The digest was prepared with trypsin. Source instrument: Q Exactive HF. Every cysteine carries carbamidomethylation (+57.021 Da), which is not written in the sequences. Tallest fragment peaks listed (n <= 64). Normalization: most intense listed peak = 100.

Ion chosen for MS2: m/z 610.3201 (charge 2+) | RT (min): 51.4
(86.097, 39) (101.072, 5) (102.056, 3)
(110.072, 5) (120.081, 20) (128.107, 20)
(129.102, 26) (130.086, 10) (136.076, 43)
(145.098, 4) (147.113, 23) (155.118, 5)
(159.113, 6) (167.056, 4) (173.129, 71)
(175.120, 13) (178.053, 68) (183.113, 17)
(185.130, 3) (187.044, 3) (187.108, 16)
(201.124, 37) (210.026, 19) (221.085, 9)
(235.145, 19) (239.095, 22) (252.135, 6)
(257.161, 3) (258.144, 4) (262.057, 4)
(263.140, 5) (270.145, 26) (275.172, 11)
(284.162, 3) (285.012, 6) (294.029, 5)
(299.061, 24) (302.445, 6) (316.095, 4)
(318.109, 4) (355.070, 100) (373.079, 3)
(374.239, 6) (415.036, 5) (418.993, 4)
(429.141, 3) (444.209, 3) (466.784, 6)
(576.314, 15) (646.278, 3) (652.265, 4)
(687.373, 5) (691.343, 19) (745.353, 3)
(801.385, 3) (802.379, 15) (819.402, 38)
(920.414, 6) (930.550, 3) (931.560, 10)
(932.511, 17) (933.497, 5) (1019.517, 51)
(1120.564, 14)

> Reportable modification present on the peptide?
Yes, this peptide carries oxidation on W7.

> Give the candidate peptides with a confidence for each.
VTSIQDW(+15.99)VQK - 0.90

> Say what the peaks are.
86.097 imm L/I, 101.072 imm Q, 129.102 y1-H2O, 130.086 y1-NH3, 147.113 y1, 173.129 a2, 183.113 b2-H2O, 201.124 b2, 257.161 y2-H2O, 258.144 y2-NH3, 270.145 b3-H2O, 275.172 y2, 318.109 internal DW(+15.99), 374.239 y3, 444.209 internal SIQD, 576.314 y4, 691.343 y5, 801.385 y6-H2O, 802.379 y6-NH3, 819.402 y6, 1019.517 y8, 1120.564 y9

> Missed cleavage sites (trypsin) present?
No missed cleavages.

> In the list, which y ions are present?
y1, y2, y3, y4, y5, y6, y8 and y9.

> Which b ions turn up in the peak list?
b2.

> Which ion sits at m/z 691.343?
The peak at m/z 691.343 comes from y5, that is, the last 5 residues (DWVQK), charge 1+.